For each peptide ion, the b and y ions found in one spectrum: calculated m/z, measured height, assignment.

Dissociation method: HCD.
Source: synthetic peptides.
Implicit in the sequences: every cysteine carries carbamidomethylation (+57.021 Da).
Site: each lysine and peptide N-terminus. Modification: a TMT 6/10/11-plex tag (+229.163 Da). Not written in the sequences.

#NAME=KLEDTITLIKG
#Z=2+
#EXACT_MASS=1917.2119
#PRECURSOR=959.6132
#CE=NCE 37
mz	Relative	annotation
433.30	1.00	y2
523.32	0.12	b5 2+
546.38	0.53	y3
579.86	0.18	b6 2+
587.43	1.00	b1
630.38	0.35	b7 2+
659.47	0.29	y4
686.93	0.18	b8 2+
760.51	0.35	y5
829.55	0.35	b3
873.60	0.06	y6
922.10	0.35	b10 2+
944.58	1.00	b4
974.64	0.41	y7
1045.63	0.29	b5
1089.67	0.12	y8
1158.71	0.24	b6
1218.71	0.12	y9
1259.76	0.29	b7
1331.80	0.18	y10
1372.85	0.29	b8
1485.93	0.18	b9
//

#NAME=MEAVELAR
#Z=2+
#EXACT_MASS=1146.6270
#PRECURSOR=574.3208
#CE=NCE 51
mz	Relative	annotation
175.12	0.80	y1
246.16	0.10	y2
359.24	0.16	y3
361.21	0.25	b1
488.28	0.03	y4
490.25	0.92	b2
561.29	1.00	b3
587.35	0.02	y5
658.39	0.07	y6
660.36	0.34	b4
787.43	0.02	y7
789.40	0.14	b5
//

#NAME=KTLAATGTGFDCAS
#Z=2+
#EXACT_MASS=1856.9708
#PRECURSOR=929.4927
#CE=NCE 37
mz	Relative	annotation
106.05	0.03	y1
177.09	0.03	y2
337.12	0.14	y3
452.14	0.03	y4
551.36	0.76	b7 2+
587.43	0.56	b1
601.88	0.64	b8 2+
630.39	0.92	b9 2+
688.48	0.36	b2
703.92	0.18	b10 2+
761.44	1.00	b11 2+
801.56	0.42	b3
841.45	0.10	b12 2+
872.60	0.68	b4
876.97	0.03	b13 2+
943.63	0.46	b5
1044.68	0.18	b6
1101.70	0.18	b7
1202.75	0.09	b8
1259.77	0.13	b9
1406.84	0.04	b10
1521.87	0.07	b11
//

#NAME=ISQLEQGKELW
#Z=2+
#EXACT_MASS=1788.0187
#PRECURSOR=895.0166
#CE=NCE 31
mz	Relative	annotation
343.25	0.33	b1
430.29	0.11	b2
558.34	0.22	b3
671.43	0.22	b4
671.91	0.22	b8 2+
736.43	1.00	b9 2+
792.97	1.00	b10 2+
800.47	0.22	b5
861.50	0.22	y5
928.53	0.22	b6
989.56	0.11	y6
1118.60	0.22	y7
1231.69	0.22	y8
1446.78	0.56	y10
//

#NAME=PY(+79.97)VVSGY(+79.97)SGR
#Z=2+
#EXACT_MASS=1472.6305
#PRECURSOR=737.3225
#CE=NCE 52
mz	Relative	annotation
175.12	1.00	y1
232.14	0.37	y2
319.17	0.29	y3
327.22	0.07	b1
562.20	0.07	y4
570.25	0.73	b2
619.22	0.15	y5
669.32	0.46	b3
706.26	0.17	y6
768.39	0.12	b4
805.32	0.06	y7
904.39	0.06	y8
//

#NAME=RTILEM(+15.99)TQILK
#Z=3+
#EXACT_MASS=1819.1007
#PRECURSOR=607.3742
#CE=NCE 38
mz	Relative	annotation
193.64	0.01	b1 2+
244.16	0.03	b2 2+
245.18	0.02	y2 2+
300.71	0.03	b3 2+
357.25	0.08	b4 2+
376.28	0.65	y1
386.27	0.03	b1
421.77	0.34	b5 2+
487.32	0.01	b2
489.36	1.00	y2
495.29	0.14	b6 2+
545.81	0.07	b7 2+
554.32	0.07	y7 2+
600.40	0.03	b3
602.44	0.50	y3
609.84	0.25	b8 2+
666.38	0.04	b9 2+
713.49	0.15	b4
722.92	0.02	b10 2+
730.50	0.19	y4
831.55	0.12	y5
842.53	0.11	b5
1090.61	0.01	b7
1218.67	0.02	b8
//

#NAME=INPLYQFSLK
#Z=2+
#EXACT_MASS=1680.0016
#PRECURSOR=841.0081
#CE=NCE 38
mz	Relative	annotation
343.25	0.73	b1
376.28	0.62	y1
457.30	1.00	b2
489.36	0.24	y2
554.35	0.15	b3
576.39	0.39	y3
612.86	0.03	y8 2+
667.43	0.33	b4
669.88	0.01	y9 2+
723.46	0.37	y4
830.50	0.24	b5
851.52	0.27	y5
958.56	0.16	b6
1014.58	0.23	y6
1105.62	0.07	b7
1127.67	0.04	y7
1192.66	0.06	b8
1224.72	0.25	y8
1305.74	0.01	b9
1338.76	0.12	y9
//

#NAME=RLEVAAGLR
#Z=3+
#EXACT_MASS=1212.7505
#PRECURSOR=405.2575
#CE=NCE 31
mz	Relative	annotation
175.12	0.62	y1
193.64	0.18	b1 2+
208.63	0.02	y4 2+
244.15	0.02	y5 2+
250.18	0.03	b2 2+
288.20	0.03	y2
293.69	0.01	y6 2+
314.70	0.56	b3 2+
345.22	0.27	y3
364.24	0.07	b4 2+
386.27	0.06	b1
399.76	0.20	b5 2+
416.26	0.56	y4
435.27	0.23	b6 2+
463.78	1.00	b7 2+
487.30	0.76	y5
520.33	0.23	b8 2+
586.37	0.34	y6
628.40	0.04	b3
715.41	0.09	y7
727.47	0.03	b4
798.50	0.04	b5
828.49	0.09	y8
869.54	0.02	b6
926.56	0.27	b7
//

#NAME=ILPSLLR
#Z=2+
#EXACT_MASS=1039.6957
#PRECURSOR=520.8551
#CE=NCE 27
mz	Relative	annotation
175.12	1.00	y1
288.20	0.02	y2
343.25	0.44	b1
456.34	0.38	b2
585.37	0.28	y5
640.42	0.14	b4
698.46	0.29	y6
753.51	0.40	b5
866.59	0.30	b6
//

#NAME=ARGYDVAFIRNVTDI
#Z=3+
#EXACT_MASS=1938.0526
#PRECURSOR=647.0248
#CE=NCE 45
mz	Relative	annotation
132.10	0.08	y1
229.16	0.11	b2 2+
247.13	0.07	y2
257.67	0.07	b3 2+
301.21	0.14	b1
339.20	0.04	b4 2+
396.71	1.00	b5 2+
446.25	0.13	b6 2+
447.24	0.02	y4
457.31	0.02	b2
481.77	0.32	b7 2+
555.30	0.35	b8 2+
611.84	0.06	b9 2+
677.39	0.03	b4
689.89	0.01	b10 2+
717.39	0.05	y6
746.91	0.01	b11 2+
792.42	0.11	b5
830.47	0.02	y7
891.49	0.04	b6
962.53	0.07	b7
977.54	0.02	y8
1048.58	0.03	y9
1109.59	0.05	b8
1147.65	0.03	y10
//

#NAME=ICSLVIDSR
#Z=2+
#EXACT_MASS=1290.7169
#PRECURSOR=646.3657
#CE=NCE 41
mz	Relative	annotation
175.12	0.24	y1
262.15	1.00	y2
343.25	0.15	b1
377.18	0.04	y3
490.26	0.03	y4
503.28	0.11	b2
589.33	0.03	y5
590.32	0.25	b3
702.41	0.04	y6
703.40	0.35	b4
789.45	0.04	y7
802.47	0.19	b5
915.55	0.04	b6
949.48	0.11	y8
1030.58	0.10	b7
//

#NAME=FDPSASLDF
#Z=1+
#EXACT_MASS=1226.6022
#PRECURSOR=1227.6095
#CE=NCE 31
mz	Relative	annotation
377.24	0.13	b1
492.27	1.00	b2
589.32	0.03	b3
676.35	0.10	b4
736.35	0.04	y7
747.39	0.12	b5
834.42	0.17	b6
947.50	0.06	b7
1062.53	0.29	b8
//

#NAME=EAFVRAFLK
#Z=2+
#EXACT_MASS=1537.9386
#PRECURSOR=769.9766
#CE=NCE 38
mz	Relative	annotation
359.21	0.29	b1
376.28	1.00	y1
416.75	0.04	b5 2+
430.25	0.24	b2
489.36	0.19	y2
525.80	0.05	b7 2+
555.36	0.09	y7 2+
577.32	0.28	b3
582.34	0.06	b8 2+
590.87	0.78	y8 2+
636.43	0.18	y3
676.39	0.17	b4
707.47	0.27	y4
832.49	0.17	b5
863.57	0.04	y5
962.63	0.05	y6
1050.59	0.05	b7
1109.70	0.05	y7
1163.68	0.18	b8
1180.74	0.17	y8
//

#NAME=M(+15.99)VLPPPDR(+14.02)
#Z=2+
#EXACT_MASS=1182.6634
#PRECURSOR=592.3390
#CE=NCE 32
mz	Relative	annotation
189.13	1.00	y1
304.16	0.01	y2
377.21	0.20	b1
401.21	0.03	y3
476.27	0.20	b2
498.27	0.08	y4
589.36	0.62	b3
595.32	0.63	y5
686.41	0.03	b4
708.40	0.16	y6
807.47	0.14	y7
995.54	0.08	b7
//